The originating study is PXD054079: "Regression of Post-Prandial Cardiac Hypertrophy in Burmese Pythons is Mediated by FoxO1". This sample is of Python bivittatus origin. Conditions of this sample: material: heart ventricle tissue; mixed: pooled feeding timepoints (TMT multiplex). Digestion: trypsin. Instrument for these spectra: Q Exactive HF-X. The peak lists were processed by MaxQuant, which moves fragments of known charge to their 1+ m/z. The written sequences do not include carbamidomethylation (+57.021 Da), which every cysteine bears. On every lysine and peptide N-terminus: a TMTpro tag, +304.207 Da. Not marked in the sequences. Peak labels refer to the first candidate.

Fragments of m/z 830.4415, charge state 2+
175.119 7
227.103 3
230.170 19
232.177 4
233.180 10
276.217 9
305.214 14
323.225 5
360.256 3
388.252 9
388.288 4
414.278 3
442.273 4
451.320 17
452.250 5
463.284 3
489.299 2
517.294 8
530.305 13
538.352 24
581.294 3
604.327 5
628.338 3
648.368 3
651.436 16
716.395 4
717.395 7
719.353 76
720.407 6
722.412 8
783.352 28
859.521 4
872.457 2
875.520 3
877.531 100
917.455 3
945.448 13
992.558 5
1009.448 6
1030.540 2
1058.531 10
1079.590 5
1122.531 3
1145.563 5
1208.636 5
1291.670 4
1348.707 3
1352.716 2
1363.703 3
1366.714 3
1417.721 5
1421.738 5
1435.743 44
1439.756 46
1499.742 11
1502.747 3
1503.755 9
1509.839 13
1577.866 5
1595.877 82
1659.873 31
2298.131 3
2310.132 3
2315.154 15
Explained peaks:
| m/z | ion |
|---|---|
| 305.21 | intact tag |
| 451.32 | y1 |
| 452.25 | b1 |
| 517.29 | b2-64 |
| 538.35 | y2 |
| 581.29 | b2 |
| 604.33 | b3-64 |
| 651.44 | y3 |
| 719.35 | b4-64 |
| 783.35 | b4 |
| 859.52 | y5-18 |
| 877.53 | y5 |
| 945.45 | b6-64 |
| 992.56 | y6 |
| 1009.45 | b6 |
| 1058.53 | b7-64 |
| 1079.59 | y7 |
| 1122.53 | b7 |
| 1145.56 | b8-64 |
| 1208.64 | y8 |
| 1659.87 | precursor |
Peptide: M[Oxidation]ESDPELSK
ID confidence: high
Also possible: none
Mods: oxidation on M1; Molecular formula: C58[13C]14H120N12[15N]4O25S; Mass error: +0.1 ppm; Matched intensity: 49%; Cleavages seen: 7 of 8; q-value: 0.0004; From protein: U5 small nuclear ribonucleoprotein 200 kDa helicase (SNRNP200, A0A9F5IMA1); Protein positions: 299-307; Taxon: Python bivittatus; Observed mass: 1658.868 Da; Order taken from the database: P5-E6